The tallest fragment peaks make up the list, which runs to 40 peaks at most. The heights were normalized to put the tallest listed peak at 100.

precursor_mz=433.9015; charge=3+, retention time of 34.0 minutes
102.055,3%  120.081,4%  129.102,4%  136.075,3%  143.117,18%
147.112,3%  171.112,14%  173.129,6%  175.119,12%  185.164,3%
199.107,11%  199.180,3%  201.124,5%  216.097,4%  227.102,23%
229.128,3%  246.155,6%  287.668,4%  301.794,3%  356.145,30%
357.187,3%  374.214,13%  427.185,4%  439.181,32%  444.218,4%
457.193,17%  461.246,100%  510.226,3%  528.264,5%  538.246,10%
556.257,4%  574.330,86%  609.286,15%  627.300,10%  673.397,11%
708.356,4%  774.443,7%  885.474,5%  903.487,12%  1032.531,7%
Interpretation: VAPEETVLSQAR
Estimated confidence: 0.99
PTMs: none
Formula: C55H94N16O20
Calculated mass: 1298.6830 Da
Error: -0.3 ppm
Matched intensity: 85%
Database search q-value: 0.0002
Protein's organism: Sordaria macrospora
Cleavage: one end was not made by the enzyme
Peak labels:
102.055,3%[E immonium]  120.081,4%[?]  129.102,4%[?]  136.075,3%[?]  143.117,18%[a2]
147.112,3%[?]  171.112,14%[b2]  173.129,6%[internal TV-CO]  175.119,12%[y1]  185.164,3%[?]
199.107,11%[internal PE-CO]  199.180,3%[?]  201.124,5%[internal TV]  216.097,4%[internal SQ]  227.102,23%[internal PE]
229.128,3%[y2-NH3]  246.155,6%[y2]  287.668,4%[y5²⁺]  301.794,3%[?]  356.145,30%[internal PEE]
357.187,3%[y3-NH3]  374.214,13%[y3]  427.185,4%[?]  439.181,32%[?]  444.218,4%[y4-NH3]
457.193,17%[internal PEET]  461.246,100%[y4]  510.226,3%[?]  528.264,5%[?]  538.246,10%[?]
556.257,4%[internal PEETV]  574.330,86%[y5]  609.286,15%[b6-H2O]  627.300,10%[b6]  673.397,11%[y6]
708.356,4%[b7-H2O]  774.443,7%[y7]  885.474,5%[y8-H2O]  903.487,12%[y8]  1032.531,7%[y9]

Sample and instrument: The analysed material came from Sordaria macrospora. Experimental condition: strain: R19027 (wild type); genotype: wild type; genome: PRJNA391581; material: mycelium; time: 7 days; medium: BMM liquid medium; method: trypsin digestion, pH 8. enzyme=trypsin.